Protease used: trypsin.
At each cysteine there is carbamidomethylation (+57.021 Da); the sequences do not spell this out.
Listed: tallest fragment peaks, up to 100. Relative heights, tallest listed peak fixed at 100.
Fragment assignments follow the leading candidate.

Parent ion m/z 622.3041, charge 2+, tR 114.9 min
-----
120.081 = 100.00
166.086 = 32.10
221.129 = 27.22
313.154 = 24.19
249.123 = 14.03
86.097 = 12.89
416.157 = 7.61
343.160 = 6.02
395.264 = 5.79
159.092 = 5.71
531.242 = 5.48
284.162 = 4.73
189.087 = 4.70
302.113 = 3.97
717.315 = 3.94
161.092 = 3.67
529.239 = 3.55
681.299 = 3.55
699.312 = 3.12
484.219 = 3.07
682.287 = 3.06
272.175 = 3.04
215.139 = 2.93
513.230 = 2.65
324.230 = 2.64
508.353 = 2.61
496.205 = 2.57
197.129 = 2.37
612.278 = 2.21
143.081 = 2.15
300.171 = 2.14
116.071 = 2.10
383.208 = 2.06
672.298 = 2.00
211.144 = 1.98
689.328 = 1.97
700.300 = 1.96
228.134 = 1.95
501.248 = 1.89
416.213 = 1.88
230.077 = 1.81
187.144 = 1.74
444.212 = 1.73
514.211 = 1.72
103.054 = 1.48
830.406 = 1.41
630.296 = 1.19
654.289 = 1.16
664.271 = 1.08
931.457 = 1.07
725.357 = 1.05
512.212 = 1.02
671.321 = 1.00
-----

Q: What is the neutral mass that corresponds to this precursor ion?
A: 1242.594 Da [(m/z − 1.00728) × 2].

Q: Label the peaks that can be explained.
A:
- 86.097: L/I immonium
- 120.081: F immonium
- 159.092: W immonium
- 161.092: a2
- 166.086: y1
- 187.144: int(TL-CO)
- 189.087: b2
- 197.129: int(TL-H2O)
- 215.139: int(TL)
- 221.129: int(TF-CO)
- 228.134: int(LN)
- 230.077: int(ND)
- 249.123: int(TF)
- 272.175: int(WI-CO)
- 284.162: b3-H2O
- 300.171: int(WI)
- 302.113: int(DW)
- 313.154: y2
- 343.160: int(LND)
- 416.157: int(NDW)
- 416.213: b4
- 444.212: int(TLND)
- 513.230: b5-H2O
- 514.211: b5-NH3
- 529.239: int(LNDW)
- 531.242: b5
- 689.328: a6
- 699.312: b6-H2O
- 700.300: b6-NH3
- 717.315: b6
- 830.406: b7
- 931.457: b8

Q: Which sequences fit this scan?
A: STLNDWITFF
Confidence: 99%

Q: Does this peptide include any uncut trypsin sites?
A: None were missed.

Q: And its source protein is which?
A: Cytochrome b5 heme-binding domain-containing protein (SMACR_04384, A0A8S8ZGG0), residues 95 to 104.